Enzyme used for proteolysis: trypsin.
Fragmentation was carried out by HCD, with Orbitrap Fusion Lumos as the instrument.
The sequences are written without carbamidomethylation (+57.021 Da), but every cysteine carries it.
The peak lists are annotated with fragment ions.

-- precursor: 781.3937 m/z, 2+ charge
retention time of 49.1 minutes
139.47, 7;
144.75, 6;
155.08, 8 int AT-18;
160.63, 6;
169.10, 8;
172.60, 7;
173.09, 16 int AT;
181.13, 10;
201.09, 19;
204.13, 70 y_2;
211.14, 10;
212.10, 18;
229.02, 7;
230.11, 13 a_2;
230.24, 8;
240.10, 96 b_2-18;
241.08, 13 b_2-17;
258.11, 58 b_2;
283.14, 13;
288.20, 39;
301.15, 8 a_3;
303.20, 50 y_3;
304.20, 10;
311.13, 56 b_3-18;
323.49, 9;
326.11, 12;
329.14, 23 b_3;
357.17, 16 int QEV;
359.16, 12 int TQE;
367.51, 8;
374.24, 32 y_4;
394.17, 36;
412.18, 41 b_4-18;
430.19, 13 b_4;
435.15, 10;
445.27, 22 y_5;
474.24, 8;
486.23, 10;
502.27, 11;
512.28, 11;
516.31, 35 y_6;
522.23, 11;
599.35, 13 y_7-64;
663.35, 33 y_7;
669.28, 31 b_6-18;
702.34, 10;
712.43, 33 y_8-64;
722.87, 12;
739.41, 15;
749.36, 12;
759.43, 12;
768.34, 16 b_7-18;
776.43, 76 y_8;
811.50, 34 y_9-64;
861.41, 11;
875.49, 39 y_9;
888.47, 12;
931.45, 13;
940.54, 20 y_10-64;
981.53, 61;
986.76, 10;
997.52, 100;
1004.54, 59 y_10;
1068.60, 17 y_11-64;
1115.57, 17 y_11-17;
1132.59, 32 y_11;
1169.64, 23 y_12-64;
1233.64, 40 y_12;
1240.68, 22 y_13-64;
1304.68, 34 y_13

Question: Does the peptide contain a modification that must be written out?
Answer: Yes, it has oxidation on M9.

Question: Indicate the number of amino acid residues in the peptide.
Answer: Residue count: 15.

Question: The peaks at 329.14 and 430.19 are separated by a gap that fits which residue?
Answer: The interval measures 101.05 and matches threonine (T), residue mass 101.05.

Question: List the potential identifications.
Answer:
  EQATQEVLM[Oxidation]AAAVGK: confident

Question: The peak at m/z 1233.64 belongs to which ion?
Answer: The ion y_12 gives the peak at m/z 1233.64; it corresponds to the last 12 residues (TQEVLMAAAVGK), charge 1+.

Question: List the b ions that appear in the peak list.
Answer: b2, b3 and b4.

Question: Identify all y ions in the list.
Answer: y2, y3, y4, y5, y6, y7, y8, y9, y10, y11, y12 and y13.